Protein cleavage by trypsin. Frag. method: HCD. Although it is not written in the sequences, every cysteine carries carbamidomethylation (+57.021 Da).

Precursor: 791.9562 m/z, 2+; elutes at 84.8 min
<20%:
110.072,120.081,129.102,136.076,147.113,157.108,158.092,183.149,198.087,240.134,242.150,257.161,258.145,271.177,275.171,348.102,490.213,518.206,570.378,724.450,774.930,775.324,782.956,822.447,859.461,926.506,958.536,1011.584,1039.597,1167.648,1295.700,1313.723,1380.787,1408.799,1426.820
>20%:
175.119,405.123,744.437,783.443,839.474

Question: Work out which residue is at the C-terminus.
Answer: Arginine, written R.

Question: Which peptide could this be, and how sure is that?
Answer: {"RLNQLVDSLQQLR": "near certain, 99%"}

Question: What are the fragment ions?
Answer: 175.119 -> y1, 744.437 -> y6, 859.461 -> y7, 958.536 -> y8, 1313.723 -> y11, 1426.820 -> y12, 724.450 -> b6, 839.474 -> b7, 926.506 -> b8, 1039.597 -> b9, 1167.648 -> b10, 1295.700 -> b11, 1408.799 -> b12, 157.108 -> y1-H2O, 158.092 -> y1-NH3, 271.177 -> y2-NH3, 822.447 -> b7-NH3, 782.956 -> prec-H2O++, 783.443 -> prec-NH3++, 242.150 -> int. QL

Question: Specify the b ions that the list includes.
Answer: b6, b7, b8, b9, b10, b11 and b12.